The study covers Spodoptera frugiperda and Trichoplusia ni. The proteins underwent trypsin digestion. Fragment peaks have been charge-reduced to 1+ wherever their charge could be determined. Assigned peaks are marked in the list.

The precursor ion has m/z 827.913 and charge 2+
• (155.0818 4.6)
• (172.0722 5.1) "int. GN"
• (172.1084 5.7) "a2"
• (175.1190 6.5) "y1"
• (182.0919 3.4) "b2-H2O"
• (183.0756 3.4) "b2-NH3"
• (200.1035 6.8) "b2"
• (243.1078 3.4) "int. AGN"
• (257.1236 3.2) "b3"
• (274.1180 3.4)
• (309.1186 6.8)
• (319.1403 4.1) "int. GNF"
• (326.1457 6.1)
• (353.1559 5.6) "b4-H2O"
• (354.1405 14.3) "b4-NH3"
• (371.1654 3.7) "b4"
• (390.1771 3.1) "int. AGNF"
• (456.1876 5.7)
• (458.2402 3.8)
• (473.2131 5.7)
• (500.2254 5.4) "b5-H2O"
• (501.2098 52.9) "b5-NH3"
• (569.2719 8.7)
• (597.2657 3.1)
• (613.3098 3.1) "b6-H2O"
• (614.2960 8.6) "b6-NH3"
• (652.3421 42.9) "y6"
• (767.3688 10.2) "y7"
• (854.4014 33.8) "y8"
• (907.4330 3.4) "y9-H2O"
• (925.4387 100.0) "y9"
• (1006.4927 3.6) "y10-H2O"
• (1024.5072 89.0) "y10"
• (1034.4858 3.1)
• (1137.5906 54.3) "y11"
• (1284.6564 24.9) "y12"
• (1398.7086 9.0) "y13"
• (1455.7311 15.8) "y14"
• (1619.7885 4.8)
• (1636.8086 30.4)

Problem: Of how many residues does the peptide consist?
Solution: 16 residues in total.

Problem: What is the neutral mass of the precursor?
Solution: With 1.00728 as the proton mass, (m/z − 1.00728) × 2 = 1653.811 Da.

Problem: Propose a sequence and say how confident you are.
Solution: QAGNFLVASDGASVYR
ID confidence: 99%